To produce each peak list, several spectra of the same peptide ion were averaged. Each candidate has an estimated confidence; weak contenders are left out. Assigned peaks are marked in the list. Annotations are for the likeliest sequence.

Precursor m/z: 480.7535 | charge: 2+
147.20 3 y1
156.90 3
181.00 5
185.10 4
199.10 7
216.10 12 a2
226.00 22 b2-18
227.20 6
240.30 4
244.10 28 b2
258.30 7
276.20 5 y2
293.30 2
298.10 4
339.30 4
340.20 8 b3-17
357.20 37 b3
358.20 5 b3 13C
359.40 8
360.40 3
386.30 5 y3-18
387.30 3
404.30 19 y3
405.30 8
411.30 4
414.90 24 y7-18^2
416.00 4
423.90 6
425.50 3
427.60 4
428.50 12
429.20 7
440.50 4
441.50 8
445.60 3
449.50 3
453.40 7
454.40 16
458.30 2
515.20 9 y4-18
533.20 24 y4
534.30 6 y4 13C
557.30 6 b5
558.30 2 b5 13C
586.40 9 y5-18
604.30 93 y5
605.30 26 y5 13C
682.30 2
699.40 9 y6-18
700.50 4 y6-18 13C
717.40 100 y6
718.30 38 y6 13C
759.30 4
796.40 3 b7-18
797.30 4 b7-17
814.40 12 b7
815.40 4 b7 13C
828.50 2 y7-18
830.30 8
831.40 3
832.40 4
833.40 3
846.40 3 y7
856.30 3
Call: NELAEKEK (confidence 0.99)
Modified residues: none
Molecular formula: C40H69N11O16
Theoretical neutral mass: 959.4924 Da
Backbone bonds with an ion: 7 of 7
Organism: Escherichia coli

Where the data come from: This one is from Escherichia coli. The spectra were recorded with CID fragmentation. Fragments were measured at unit resolution, so match them within 0.5 m/z.